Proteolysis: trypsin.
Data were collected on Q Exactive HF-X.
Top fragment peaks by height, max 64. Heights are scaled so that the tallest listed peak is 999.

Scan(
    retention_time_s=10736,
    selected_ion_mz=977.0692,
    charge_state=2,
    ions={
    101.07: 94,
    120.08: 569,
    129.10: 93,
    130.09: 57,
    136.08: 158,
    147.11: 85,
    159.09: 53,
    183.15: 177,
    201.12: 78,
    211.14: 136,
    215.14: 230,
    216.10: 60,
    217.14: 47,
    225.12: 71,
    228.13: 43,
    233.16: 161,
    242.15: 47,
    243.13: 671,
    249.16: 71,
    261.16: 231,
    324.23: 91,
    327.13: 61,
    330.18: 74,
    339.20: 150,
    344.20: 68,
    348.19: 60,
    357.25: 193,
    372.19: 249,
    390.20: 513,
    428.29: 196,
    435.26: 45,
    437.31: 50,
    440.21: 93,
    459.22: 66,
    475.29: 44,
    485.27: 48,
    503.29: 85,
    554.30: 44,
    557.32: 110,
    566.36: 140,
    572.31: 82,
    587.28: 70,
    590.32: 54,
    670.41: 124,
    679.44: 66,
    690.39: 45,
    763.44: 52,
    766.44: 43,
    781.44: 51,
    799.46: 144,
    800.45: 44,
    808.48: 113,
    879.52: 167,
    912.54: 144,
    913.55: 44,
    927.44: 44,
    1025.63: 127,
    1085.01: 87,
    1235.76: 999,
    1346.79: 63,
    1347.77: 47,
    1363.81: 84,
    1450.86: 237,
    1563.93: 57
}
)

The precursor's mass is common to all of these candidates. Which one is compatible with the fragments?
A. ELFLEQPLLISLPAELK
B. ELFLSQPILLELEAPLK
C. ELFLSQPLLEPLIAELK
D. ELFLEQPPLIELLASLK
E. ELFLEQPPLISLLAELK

Answer: B

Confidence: confident, 99%
Matched peaks:
101.07  immonium Q
120.08  immonium F
129.10  y1-H2O
130.09  y1-NH3
147.11  y1
183.15  internal PI-CO
201.12  internal LS
211.14  internal PI
215.14  a2
216.10  internal SQ
225.12  b2-H2O
233.16  internal LF-CO
243.13  b2
261.16  internal LF
324.23  internal PIL
330.18  internal FLS-H2O
339.20  internal QPI
348.19  internal FLS
357.25  y3
372.19  b3-H2O
390.20  b3
428.29  y4
437.31  internal PILL
475.29  a4
485.27  b4-H2O
503.29  b4
557.32  y5
566.36  internal PILLE
572.31  b5-H2O
590.32  b5
670.41  y6
679.44  internal PILLEL
781.44  y7-H2O
799.46  y7
912.54  y8
1025.63  y9
1235.76  y11
1346.79  y12-NH3
1363.81  y12
1450.86  y13
1563.93  y14